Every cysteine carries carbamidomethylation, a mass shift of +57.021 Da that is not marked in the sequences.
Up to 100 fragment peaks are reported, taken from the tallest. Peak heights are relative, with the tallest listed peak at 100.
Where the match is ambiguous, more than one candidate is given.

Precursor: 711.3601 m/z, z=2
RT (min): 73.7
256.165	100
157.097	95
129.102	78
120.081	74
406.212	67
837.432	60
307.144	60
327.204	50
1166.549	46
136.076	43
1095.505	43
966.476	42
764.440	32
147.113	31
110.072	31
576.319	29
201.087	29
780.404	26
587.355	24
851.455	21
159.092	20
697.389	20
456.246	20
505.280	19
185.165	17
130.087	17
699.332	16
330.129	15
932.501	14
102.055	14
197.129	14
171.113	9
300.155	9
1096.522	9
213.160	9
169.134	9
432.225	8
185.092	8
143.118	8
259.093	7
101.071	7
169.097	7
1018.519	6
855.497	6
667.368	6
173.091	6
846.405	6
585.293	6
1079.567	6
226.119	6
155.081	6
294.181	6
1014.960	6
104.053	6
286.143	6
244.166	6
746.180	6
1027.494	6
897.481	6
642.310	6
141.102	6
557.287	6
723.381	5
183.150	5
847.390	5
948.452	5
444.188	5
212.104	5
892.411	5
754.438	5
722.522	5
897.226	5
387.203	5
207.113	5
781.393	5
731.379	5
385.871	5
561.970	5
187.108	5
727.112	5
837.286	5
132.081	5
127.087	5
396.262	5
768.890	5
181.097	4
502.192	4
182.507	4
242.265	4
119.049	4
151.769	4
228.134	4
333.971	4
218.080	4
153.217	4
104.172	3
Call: (+43.01)-LVAEEGGFAVVCK
Estimated confidence: 0.99
Mods: carbamylation on the N-terminus; Molecular formula: C62H100N16O20S; Calculated monoisotopic mass: 1420.7021 Da; Share of listed intensity explained: 65%; Species: Homo sapiens; Observed mass: 1420.706 Da
Labelled peaks:
102.055  immonium E
120.081  immonium F
129.102  a1
130.087  y1-NH3
143.118  internal VA-CO
147.113  y1
157.097  b1
171.113  internal VA
173.091  internal AE-CO
201.087  internal AE
256.165  b2
259.093  internal EE
300.155  internal VAE
307.144  y2
327.204  b3
330.129  internal AEE
406.212  y3
456.246  b4
505.280  y4
576.319  y5
585.293  b5
642.310  b6
699.332  b7
723.381  y6
780.404  y7
837.432  y8
846.405  b8
948.452  y9-H2O
966.476  y9
1095.505  y10
1166.549  y11

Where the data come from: The biological material was derived from Homo sapiens. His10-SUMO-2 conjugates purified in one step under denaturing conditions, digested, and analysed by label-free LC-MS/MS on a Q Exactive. Protease used: trypsin. Fragmentation mode: HCD.